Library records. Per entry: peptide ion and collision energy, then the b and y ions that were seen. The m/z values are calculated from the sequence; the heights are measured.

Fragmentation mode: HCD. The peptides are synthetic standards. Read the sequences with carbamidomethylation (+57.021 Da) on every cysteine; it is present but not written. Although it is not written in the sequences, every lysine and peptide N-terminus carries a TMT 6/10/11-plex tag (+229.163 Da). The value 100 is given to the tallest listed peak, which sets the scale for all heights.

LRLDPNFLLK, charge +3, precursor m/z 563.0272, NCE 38
250.181 2 b2²⁺
364.237 100 b4²⁺
376.276 11 y1
469.785 4 b6²⁺
489.360 14 y2
543.319 5 b7²⁺
599.861 4 b8²⁺
602.444 6 y3
727.466 3 b4
749.512 3 y4
938.562 1 b6
960.608 13 y6

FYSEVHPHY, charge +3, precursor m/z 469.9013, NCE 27
182.081 31 y1
277.130 20 y4²⁺
319.140 25 y2
326.664 19 y5²⁺
377.239 18 b1
416.193 59 y3
434.701 1 y7²⁺
496.756 18 b6²⁺
540.302 28 b2
545.282 4 b7²⁺
553.252 12 y4
613.811 26 b8²⁺
627.334 28 b3
652.320 11 y5
756.377 100 b4
781.363 7 y6
855.445 52 b5
868.395 5 y7
992.504 14 b6
1031.458 2 y8

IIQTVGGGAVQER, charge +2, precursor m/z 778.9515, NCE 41
175.119 59 y1
304.162 7 y2
343.254 100 b1
432.220 7 y3
456.338 39 b2
531.289 6 y4
584.397 37 b3
602.326 3 y5
659.347 5 y6
685.445 29 b4
716.369 7 y7
773.390 23 y8
784.513 10 b5
841.534 6 b6
872.458 16 y9
898.556 5 b7
955.577 17 b8
973.506 20 y10
1026.615 14 b9
1101.565 17 y11
1125.683 3 b10
1214.649 25 y12

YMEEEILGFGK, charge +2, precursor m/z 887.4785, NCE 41
376.276 24 y1
393.234 62 b1
433.297 39 y2
524.274 29 b2
580.366 19 y3
637.387 52 y4
653.317 36 b3
750.471 35 y5
782.359 47 b4
863.555 12 y6
911.402 100 b5
992.598 6 y7
1024.486 30 b6
1121.640 4 y8
1137.570 11 b7
1194.591 9 b8
1250.683 3 y9
1381.724 3 y10

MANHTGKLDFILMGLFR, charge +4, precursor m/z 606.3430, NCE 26
312.170 5 y5²⁺
342.178 27 b4²⁺
368.712 2 y6²⁺
392.702 30 b5²⁺
400.230 5 b7³⁺
437.925 10 b8³⁺
476.267 55 b9³⁺
492.293 43 y4
525.290 52 b10³⁺
546.291 30 b3
562.985 100 b11³⁺
600.680 90 b12³⁺
623.333 58 y5
626.360 10 y14³⁺
644.360 27 b13³⁺
663.367 10 b14³⁺
683.350 8 b4
713.897 8 b9²⁺
736.417 58 y6
787.432 10 b10²⁺
791.473 5 y11²⁺
819.984 77 y12²⁺
843.974 18 b11²⁺
849.502 15 y7
870.508 62 y13²⁺
900.516 10 b12²⁺
996.570 32 y8
1111.597 8 y9

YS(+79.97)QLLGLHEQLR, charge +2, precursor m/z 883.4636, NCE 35
175.119 88 y1
288.203 18 y2
393.234 100 b1
416.262 64 y3
483.280 6 y8²⁺
545.304 28 y4
560.232 9 b2
611.315 6 b8²⁺
675.836 7 b9²⁺
682.363 41 y5
795.447 13 y6
801.375 18 b4
852.469 85 y7
914.459 12 b5
965.553 47 y8
1078.637 38 y9
1084.564 13 b7
1206.695 31 y10

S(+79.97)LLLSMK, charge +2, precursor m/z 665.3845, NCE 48
376.276 100 y1
397.169 35 b1
507.316 44 y2
594.348 64 y3
623.337 5 b3
707.432 33 y4
820.516 10 y5
933.600 3 y6

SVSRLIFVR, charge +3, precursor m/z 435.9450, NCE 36
175.119 100 y1
211.132 1 y3²⁺
274.187 15 y2
317.202 26 b1
330.206 48 b4²⁺
386.748 21 b5²⁺
402.266 3 y6²⁺
416.271 56 b2
421.256 85 y3
443.290 54 b6²⁺
445.782 8 y7²⁺
495.316 12 y8²⁺
516.824 66 b7²⁺
534.340 75 y4
566.358 23 b8²⁺
647.424 58 y5
659.404 2 b4
772.488 1 b5
885.572 4 b6
1032.640 4 b7

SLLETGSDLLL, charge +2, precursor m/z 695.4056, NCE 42
132.102 4 y1
245.186 12 y2
317.202 22 b1
430.286 58 b2
543.370 75 b3
672.413 89 b4
773.461 21 b5
830.482 12 b6
917.514 8 b7
1032.541 100 b8
1145.625 3 b9

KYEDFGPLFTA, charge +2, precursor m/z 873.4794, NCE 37
191.103 7 y2
338.171 2 y3
548.308 1 y5
571.318 18 b5²⁺
587.428 10 b1
599.829 100 b6²⁺
648.355 64 b7²⁺
704.897 33 b8²⁺
750.491 2 b2
778.432 3 b9²⁺
879.534 3 b3
994.561 19 b4
1141.629 5 b5
1198.651 13 b6
1408.788 1 b8

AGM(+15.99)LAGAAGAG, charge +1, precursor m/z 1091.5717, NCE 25
275.135 2 y4
301.207 15 b1
358.229 9 b2
403.194 3 y6
474.231 3 y7
505.264 21 b3
587.315 4 y8
618.348 37 b4
689.385 72 b5
746.407 28 b6
791.372 5 y10
817.444 82 b7
888.481 100 b8
945.503 35 b9
1016.540 68 b10

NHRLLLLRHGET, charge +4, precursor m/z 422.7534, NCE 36
120.066 98 y1
213.129 3 b3³⁺
241.140 4 b2²⁺
250.824 4 b4³⁺
288.519 6 b5³⁺
319.190 48 b3²⁺
344.213 22 b1
375.732 24 b4²⁺
415.942 100 b8³⁺
432.274 74 b5²⁺
443.188 3 y4
461.628 54 b9³⁺
480.635 86 b10³⁺
488.816 62 b6²⁺
523.649 63 b11³⁺
545.358 38 b7²⁺
599.290 7 y5
623.409 38 b8²⁺
712.374 5 y6
825.458 2 y7
1089.709 4 b7